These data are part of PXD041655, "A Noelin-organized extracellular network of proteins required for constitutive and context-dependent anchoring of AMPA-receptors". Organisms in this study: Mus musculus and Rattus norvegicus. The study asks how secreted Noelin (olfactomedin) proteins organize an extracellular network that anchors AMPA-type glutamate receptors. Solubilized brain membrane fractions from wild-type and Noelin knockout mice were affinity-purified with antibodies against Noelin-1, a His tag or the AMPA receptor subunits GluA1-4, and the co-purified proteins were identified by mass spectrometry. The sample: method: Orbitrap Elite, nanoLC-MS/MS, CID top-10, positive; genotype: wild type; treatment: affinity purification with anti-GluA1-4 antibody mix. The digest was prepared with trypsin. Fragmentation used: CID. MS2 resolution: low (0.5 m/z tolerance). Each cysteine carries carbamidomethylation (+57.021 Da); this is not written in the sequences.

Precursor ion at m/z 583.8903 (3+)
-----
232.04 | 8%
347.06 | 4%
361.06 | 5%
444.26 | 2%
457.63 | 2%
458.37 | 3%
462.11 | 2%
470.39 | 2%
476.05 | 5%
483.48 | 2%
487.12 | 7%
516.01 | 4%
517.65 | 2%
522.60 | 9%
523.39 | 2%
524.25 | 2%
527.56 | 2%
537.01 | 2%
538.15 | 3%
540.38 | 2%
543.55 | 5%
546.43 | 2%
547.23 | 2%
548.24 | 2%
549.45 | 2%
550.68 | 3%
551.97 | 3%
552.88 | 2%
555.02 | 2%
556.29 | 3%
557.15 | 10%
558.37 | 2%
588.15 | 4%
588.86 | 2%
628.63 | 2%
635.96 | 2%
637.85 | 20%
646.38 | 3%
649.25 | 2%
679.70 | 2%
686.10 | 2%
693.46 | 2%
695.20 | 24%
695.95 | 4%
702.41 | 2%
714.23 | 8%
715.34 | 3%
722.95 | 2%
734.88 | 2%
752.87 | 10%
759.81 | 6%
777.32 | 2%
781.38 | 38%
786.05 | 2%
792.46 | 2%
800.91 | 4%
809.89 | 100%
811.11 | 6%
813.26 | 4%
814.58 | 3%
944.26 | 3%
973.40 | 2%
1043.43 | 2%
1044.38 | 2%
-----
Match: MGGDDVMACVHDDN[Deamidated]GR
Posterior probability: 0.99
Modifications: deamidation on N14 | Elemental formula: C66H104N22O28S3 | Precursor error: -3.5 ppm | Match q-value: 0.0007
Assigned peaks: y2 232.04 | y3 347.06 | b4 361.06 | y4 462.11 | b5 476.05 | y8^2+ 487.12 | y9^2+ 522.60 | b6-18 557.15 | y10^2+ 588.15 | y11^2+ 637.85 | y12^2+ 695.20 | y6 714.23 | y6 isotope 715.34 | y13^2+ 752.87 | b14^2+ 759.81 | y14^2+ 781.38 | y15^2+ 809.89 | y7 813.26 | y9 1044.38